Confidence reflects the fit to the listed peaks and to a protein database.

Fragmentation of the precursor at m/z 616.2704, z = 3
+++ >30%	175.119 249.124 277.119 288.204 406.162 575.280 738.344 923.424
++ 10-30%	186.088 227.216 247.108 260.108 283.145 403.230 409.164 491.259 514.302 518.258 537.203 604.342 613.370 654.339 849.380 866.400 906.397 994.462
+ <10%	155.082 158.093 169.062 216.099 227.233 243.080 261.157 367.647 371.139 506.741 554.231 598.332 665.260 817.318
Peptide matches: {"FEEMQSTAGQYGDDLR": "99%"}
Mods: none
Calculated monoisotopic mass: 1845.7839 Da
Bonds covered: 13 of 15
Observed mass: 1845.789 Da
Annotation:
- 288.20: y_2
- 738.34: y_6
- 575.28: y_5
- 923.42: y_8
- 277.12: b_2
- 249.12: a_2
- 406.16: b_3
- 175.12: y_1
- 994.46: y_9
- 403.23: y_3
- 186.09: int(GQ)
- 849.38: y_7-NH3
- 906.40: y_8-NH3
- 518.26: y_4
- 537.20: b_4
- 866.40: y_7
- 260.11: int(MQ)
- 665.26: b_5
- 158.09: y_1-NH3
- 216.10: int(QS)

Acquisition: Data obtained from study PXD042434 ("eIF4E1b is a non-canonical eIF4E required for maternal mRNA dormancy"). Species: Danio rerio. Proteolysis: trypsin. How were the ions fragmented? By HCD.